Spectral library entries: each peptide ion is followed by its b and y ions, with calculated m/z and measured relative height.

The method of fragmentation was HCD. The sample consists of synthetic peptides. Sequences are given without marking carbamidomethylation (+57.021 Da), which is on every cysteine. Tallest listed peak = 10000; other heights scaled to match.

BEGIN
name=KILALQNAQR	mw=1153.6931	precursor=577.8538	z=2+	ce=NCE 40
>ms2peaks
[175.119,3294] y1
[242.186,706] b2
[303.178,353] y2
[355.270,471] b3
[374.215,706] y3
[426.307,235] b4
[488.258,1059] y4
[616.316,1883] y5
[729.400,2941] y6
[800.437,5528] y7
[913.521,10000] y8
[1026.605,2588] y9
END

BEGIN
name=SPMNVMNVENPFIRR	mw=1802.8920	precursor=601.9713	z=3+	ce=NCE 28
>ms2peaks
[175.119,400] y1
[185.092,1400] b2
[316.133,300] b3
[344.716,200] y5(2+)
[401.738,1200] y6(2+)
[430.175,800] b4
[466.259,300] y7(2+)
[515.793,300] y8(2+)
[529.244,700] b5
[572.815,2000] y9(2+)
[638.335,7798] y10(2+)
[687.869,4199] y11(2+)
[744.891,10000] y12(2+)
[810.411,9102] y13(2+)
[815.397,300] b14(2+)
[858.937,700] y14(2+)
END

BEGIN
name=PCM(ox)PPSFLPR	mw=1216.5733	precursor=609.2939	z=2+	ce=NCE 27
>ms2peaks
[175.119,200] y1
[258.091,3601] b2
[272.172,700] y2
[358.708,100] y6(2+)
[385.256,300] y3
[405.126,3799] b3
[407.235,1200] y7(2+)
[480.752,700] y8(2+)
[502.179,200] b4
[532.324,100] y4
[560.768,1801] y9(2+)
[619.356,200] y5
[716.409,1100] y6
[813.462,10000] y7
[833.332,100] b7
[946.416,300] b8
[960.497,3000] y8
[1043.469,100] b9
[1120.528,500] y9
END

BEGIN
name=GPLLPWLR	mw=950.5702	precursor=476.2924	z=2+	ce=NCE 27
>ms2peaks
[155.081,1400] b2
[175.119,200] y1
[268.166,3601] b3
[286.171,300] y4(2+)
[342.713,100] y5(2+)
[381.250,900] b4
[447.782,200] y7(2+)
[474.282,100] y3
[571.335,10000] y4
[684.419,1801] y5
[797.503,1100] y6
END

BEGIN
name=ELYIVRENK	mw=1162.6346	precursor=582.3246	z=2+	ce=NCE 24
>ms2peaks
[243.134,6001] b2
[261.156,3999] y2
[406.197,3999] b3
[461.261,10000] y7(2+)
[517.803,3999] y8(2+)
[546.299,2000] y4
[645.368,6001] y5
[758.452,6001] y6
[903.493,2000] b7
[921.515,6001] y7
END

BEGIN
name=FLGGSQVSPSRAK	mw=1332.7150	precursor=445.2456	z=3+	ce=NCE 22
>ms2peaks
[261.160,900] b2
[323.188,100] y6(2+)
[480.267,100] y9(2+)
[508.778,200] y10(2+)
[537.289,10000] y11(2+)
[558.336,700] y5
[590.293,200] b6
[593.831,1500] y12(2+)
[645.368,600] y6
[744.436,200] y7
END

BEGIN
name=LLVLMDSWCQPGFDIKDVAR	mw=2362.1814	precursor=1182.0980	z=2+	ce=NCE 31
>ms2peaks
[175.119,1282] y1
[227.175,4614] b2
[246.156,897] y2
[326.244,5127] b3
[345.224,2179] y3
[439.328,1282] b4
[460.251,1410] y4
[570.368,641] b5
[588.346,1410] y5
[685.395,641] b6
[701.430,3076] y6
[772.427,769] b7
[816.457,769] y7
[839.904,1025] y14(2+)
[897.417,385] y15(2+)
[958.507,513] b8
[962.938,641] y16(2+)
[1019.480,1154] y17(2+)
[1069.014,641] y18(2+)
[1117.600,10000] y10
[1245.659,1154] y11
[1405.689,2307] y12
[1591.769,513] y13
[1678.801,513] y14
[1793.828,385] y15
END

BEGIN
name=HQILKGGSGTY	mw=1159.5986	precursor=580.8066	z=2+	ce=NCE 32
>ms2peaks
[182.081,3101] y1
[266.125,10000] b2
[283.129,2000] y2
[340.150,300] y3
[367.719,200] b7(2+)
[379.209,3999] b3
[411.235,400] b8(2+)
[439.746,300] b9(2+)
[484.204,200] y5
[490.270,1700] b10(2+)
[492.293,2900] b4
[512.277,300] y10(2+)
[541.225,900] y6
[620.388,800] b5
[669.320,3501] y7
[677.409,400] b6
[734.431,600] b7
[782.404,4399] y8
[821.463,600] b8
[878.484,1300] b9
[895.488,8101] y9
[979.532,900] b10
[1023.547,3999] y10
END

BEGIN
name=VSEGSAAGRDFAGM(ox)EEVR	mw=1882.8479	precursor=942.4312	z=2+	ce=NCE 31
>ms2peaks
[175.119,5601] y1
[187.108,500] b2
[274.187,10000] y2
[403.230,2700] y3
[531.241,300] b6
[532.273,800] y4
[602.278,300] b7
[677.314,400] y12(2+)
[712.833,300] y13(2+)
[736.329,500] y6
[784.860,2800] y15(2+)
[807.367,500] y7
[815.401,1100] b9
[849.381,400] y16(2+)
[930.428,5298] b10
[954.435,2100] y8
[1069.462,400] y9
[1077.496,400] b11
[1148.533,1000] b12
[1205.555,600] b13
[1481.633,400] b15
[1610.675,1200] b16
END

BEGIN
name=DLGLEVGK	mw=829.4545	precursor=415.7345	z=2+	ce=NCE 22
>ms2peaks
[204.134,400] y2
[229.118,2200] b2
[286.140,500] b3
[303.203,400] y3
[358.221,300] y7(2+)
[399.224,200] b4
[432.245,700] y4
[545.329,600] y5
[602.351,10000] y6
END

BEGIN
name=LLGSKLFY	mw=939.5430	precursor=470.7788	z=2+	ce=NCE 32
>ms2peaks
[182.081,3301] y1
[227.175,3301] b2
[329.150,1400] y2
[499.324,3701] b5
[570.329,900] y4
[657.361,1100] y5
[714.382,10000] y6
[759.476,600] b7
[827.466,2900] y7
END

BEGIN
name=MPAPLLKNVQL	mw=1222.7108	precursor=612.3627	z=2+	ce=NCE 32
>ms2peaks
[132.102,700] y1
[229.101,2900] b2
[260.160,1200] y2
[300.138,10000] b3
[359.229,200] y3
[397.190,300] b4
[462.797,3999] y8(2+)
[473.272,200] y4
[482.786,300] b9(2+)
[498.316,400] y9(2+)
[510.274,600] b5
[546.842,1300] y10(2+)
[601.367,1801] y5
[623.359,1400] b6
[714.451,1899] y6
[751.453,500] b7
[827.535,900] y7
[865.496,600] b8
[924.588,6899] y8
[964.565,1200] b9
[995.625,1899] y9
[1092.678,1200] y10
END

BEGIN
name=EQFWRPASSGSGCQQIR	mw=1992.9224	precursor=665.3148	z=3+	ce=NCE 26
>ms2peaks
[175.119,1300] y1
[258.108,1500] b2
[288.203,700] y2
[352.679,600] y5(2+)
[381.190,500] y6(2+)
[405.177,200] b3
[416.262,1000] y3
[424.706,700] y7(2+)
[453.217,400] y8(2+)
[496.733,300] y9(2+)
[540.249,100] y10(2+)
[544.320,1801] y4
[545.259,400] b9(2+)
[624.294,1100] y12(2+)
[702.344,3899] y13(2+)
[704.351,1200] y5
[747.357,200] b5
[761.372,2800] y6
[795.384,5498] y14(2+)
[848.404,1400] y7
[868.918,10000] y15(2+)
[905.426,1500] y8
[915.447,200] b7
[932.947,100] y16(2+)
[992.458,700] y9
[1002.479,200] b8
[1079.490,600] y10
[1089.511,100] b9
[1146.533,100] b10
[1247.580,300] y12
END

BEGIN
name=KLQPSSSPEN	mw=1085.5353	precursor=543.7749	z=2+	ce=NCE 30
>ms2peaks
[133.061,9502] y1
[359.156,10000] y3
[370.245,7002] b3
[446.188,1300] y4
[477.748,800] b9(2+)
[554.330,700] b5
[641.362,800] b6
[717.305,5801] y7
[728.394,6699] b7
[954.489,6401] b9
END